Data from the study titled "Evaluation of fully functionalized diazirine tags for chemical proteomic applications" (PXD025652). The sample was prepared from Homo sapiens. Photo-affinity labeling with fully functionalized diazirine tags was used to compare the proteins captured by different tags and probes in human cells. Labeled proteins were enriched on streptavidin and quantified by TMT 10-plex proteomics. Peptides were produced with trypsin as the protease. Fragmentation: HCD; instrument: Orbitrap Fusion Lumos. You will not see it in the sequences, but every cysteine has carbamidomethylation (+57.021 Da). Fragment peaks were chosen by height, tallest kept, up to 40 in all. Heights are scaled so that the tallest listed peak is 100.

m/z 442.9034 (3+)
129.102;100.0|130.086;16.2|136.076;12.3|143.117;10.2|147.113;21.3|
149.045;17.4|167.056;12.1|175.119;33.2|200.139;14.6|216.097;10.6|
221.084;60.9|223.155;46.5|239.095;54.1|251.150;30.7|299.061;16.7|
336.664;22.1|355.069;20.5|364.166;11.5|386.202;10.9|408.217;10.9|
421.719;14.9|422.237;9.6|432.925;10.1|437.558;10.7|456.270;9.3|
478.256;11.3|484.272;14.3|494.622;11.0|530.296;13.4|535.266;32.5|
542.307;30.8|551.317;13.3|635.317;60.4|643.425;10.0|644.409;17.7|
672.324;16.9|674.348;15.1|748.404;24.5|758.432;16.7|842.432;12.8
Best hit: NEKIAVHCTVR
Confidence: 99%
Error: +0.7 ppm; Share of listed intensity explained: 22%; Cleavages seen: 7 of 10; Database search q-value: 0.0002; From protein: Large ribosomal subunit protein uL5 (RPL11, P62913); Taxon: Homo sapiens; Observed mass: 1325.688 Da; Order taken from the database: N1-E2, C8-V10
Peak annotations:
129.102;100.0 ?|130.086;16.2 ?|136.076;12.3 ?|143.117;10.2 ?|147.113;21.3 ?|
149.045;17.4 ?|167.056;12.1 ?|175.119;33.2 y1|200.139;14.6 ?|216.097;10.6 a2|
221.084;60.9 ?|223.155;46.5 ?|239.095;54.1 ?|251.150;30.7 ?|299.061;16.7 ?|
336.664;22.1 y5++|355.069;20.5 ?|364.166;11.5 ?|386.202;10.9 y6++|408.217;10.9 ?|
421.719;14.9 y7++|422.237;9.6 ?|432.925;10.1 ?|437.558;10.7 ?|456.270;9.3 ?|
478.256;11.3 y8++|484.272;14.3 ?|494.622;11.0 ?|530.296;13.4 ?|535.266;32.5 y4|
542.307;30.8 y9++|551.317;13.3 ?|635.317;60.4 ?|643.425;10.0 ?|644.409;17.7 ?|
672.324;16.9 y5|674.348;15.1 ?|748.404;24.5 ?|758.432;16.7 ?|842.432;12.8 y7